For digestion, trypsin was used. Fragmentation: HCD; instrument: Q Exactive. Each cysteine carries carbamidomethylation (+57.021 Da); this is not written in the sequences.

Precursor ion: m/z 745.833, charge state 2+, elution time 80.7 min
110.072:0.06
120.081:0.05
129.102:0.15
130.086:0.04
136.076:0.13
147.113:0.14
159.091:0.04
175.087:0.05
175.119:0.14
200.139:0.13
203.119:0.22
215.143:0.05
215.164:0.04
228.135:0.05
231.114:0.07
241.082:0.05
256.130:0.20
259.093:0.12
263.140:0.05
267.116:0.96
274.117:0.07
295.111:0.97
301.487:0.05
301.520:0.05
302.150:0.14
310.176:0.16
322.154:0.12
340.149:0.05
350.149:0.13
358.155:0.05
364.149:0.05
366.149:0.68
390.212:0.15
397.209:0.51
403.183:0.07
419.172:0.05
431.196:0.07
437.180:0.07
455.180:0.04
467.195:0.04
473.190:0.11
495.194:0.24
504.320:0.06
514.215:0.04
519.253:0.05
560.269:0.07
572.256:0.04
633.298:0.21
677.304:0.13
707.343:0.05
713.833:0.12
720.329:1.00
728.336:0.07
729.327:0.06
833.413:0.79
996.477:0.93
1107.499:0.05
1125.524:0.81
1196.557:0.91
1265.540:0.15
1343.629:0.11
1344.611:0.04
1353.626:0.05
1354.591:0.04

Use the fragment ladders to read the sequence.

The precursor appears at m/z 745.833 with charge 2+; its neutral mass is 1489.651 Da.

y series, read from the C-terminus, beginning at water plus a proton (19.018):
y1 175.119: +156.101 = R
y3 390.212: +215.093 = maybe N + T, or Q + S; order not shown
y4 519.253: +129.041 = E
y5 633.298: +114.045 = N
y6 720.329: +87.031 = S
y7 833.413: +113.084 = L/I
y8 996.477: +163.064 = Y
y9 1125.524: +129.047 = E
y10 1196.557: +71.033 = A
y11 1343.629: +147.072 = F
From the final y ion to the full peptide (MH+): 147.03 = M(+15.99)

b-ion series, N-terminus onward, starting at 1.007 (a proton):
b2 295.111: +294.104 = maybe F + M(+15.99), or M + Y; order not shown
b3 366.149: +71.038 = A
b4 495.194: +129.045 = E

These steps get as far as M[+15.9949]FAEYLSNE[gap 215.093]R, leaving the gaps open. L = Leu or Ile.

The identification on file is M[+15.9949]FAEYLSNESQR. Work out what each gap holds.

215.093 = SQ (calculated 215.091)
Whole peptide: calculated 1489.651 Da, measured 1489.651.

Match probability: 0.99
Explained peaks: 175.12 y1; 390.21 y3; 519.25 y4; 633.30 y5; 720.33 y6; 833.41 y7; 996.48 y8; 1125.52 y9; 1196.56 y10; 1343.63 y11; 295.11 b2; 366.15 b3; 495.19 b4; 1107.50 y9-H2O; 231.11 b2-CH4SO; 302.15 b3-CH4SO; 431.20 b4-CH4SO; 707.34 b6-CH4SO; 267.12 a2; 467.20 a4; 713.83 precursor-CH4SO++; 364.15 internal AEY; 120.08 F immonium; 136.08 Y immonium